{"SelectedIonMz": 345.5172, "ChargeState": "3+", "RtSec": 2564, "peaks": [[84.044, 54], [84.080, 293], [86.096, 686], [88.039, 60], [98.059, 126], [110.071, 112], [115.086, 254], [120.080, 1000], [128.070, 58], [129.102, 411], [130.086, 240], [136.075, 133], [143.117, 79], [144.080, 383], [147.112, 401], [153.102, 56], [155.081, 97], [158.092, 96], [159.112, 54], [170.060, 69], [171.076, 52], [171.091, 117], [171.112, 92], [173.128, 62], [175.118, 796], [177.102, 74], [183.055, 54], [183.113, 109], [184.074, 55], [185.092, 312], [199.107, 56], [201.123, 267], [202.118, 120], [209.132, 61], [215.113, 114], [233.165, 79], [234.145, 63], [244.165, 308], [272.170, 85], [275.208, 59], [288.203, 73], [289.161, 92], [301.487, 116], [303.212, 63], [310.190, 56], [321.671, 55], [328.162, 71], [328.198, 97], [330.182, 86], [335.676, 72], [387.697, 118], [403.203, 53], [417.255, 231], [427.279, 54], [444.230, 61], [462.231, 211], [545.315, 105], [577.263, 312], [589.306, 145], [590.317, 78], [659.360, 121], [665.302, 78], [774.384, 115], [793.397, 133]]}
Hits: {"FLDNQNKR": "99%"}
Formula: C44H71N15O14
Calculated monoisotopic mass: 1033.5305 Da
Error: -0.7 ppm
Intensity explained: 40%
Bond coverage: 7 of 7
Interpreted peaks:
Imm-Q-NH3 84.044
Imm-K-NH3 84.080
Imm-L/I 86.096
Imm-D 88.039
Imm-F 120.080
y1-NH3 158.092
y1 175.118
y3 2+ 209.132
a2 233.165
y2 303.212
y5-NH3 2+ 321.671
y5 2+ 330.182
y6 2+ 387.697
y3 417.255
y7 2+ 444.230
y4 545.315
y5 659.360
y6 774.384

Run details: Recorded for this sample: organism: Saccharomyces cerevisiae. The enzyme used for digestion was trypsin. For these spectra the fragmentation method was HCD.